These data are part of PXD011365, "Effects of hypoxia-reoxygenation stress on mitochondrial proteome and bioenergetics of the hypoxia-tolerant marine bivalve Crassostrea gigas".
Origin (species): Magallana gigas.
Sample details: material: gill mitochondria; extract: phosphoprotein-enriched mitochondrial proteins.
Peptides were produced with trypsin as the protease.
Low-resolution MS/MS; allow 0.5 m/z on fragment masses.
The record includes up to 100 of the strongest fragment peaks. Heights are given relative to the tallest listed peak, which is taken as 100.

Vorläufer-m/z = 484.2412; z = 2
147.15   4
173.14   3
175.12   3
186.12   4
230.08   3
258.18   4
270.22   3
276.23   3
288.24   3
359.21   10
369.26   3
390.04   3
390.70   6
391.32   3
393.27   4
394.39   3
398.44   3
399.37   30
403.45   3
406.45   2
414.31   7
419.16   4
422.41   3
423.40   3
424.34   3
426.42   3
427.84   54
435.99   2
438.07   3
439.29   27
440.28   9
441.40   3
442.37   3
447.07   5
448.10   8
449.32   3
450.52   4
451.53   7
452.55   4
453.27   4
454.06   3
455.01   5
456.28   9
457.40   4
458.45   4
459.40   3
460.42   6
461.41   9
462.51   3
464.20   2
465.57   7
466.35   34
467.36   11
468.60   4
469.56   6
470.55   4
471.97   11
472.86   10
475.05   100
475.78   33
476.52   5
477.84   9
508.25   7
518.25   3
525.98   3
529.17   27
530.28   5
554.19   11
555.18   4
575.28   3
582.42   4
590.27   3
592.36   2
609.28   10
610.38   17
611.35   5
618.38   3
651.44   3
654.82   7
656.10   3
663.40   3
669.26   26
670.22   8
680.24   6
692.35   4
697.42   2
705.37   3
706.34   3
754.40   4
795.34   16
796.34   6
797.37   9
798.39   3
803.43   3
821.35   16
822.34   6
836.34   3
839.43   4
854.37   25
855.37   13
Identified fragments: 147.15 [y1], 276.23 [y2], 399.37 [y6(2+)], 414.31 [b4], 427.84 [y7(2+)], 439.29 [y3], 440.28 [y3 isotope], 475.05 [prec-H2O(2+)], 529.17 [b5], 530.28 [b5 isotope], 554.19 [y4], 555.18 [y4 isotope], 669.26 [y5], 670.22 [y5 isotope], 692.35 [b6], 797.37 [y6], 798.39 [y6 isotope], 803.43 [b7-H2O], 821.35 [b7], 822.34 [b7 isotope], 836.34 [y7-H2O], 854.37 [y7], 855.37 [y7 isotope]
Proposed sequence: IGKDDYEK
ID confidence: 0.99
Modifications: none; Precursor mass error: +2.1 ppm; Matched intensity: 48%; Bond coverage: 7 of 7; Order not shown by the fragments: none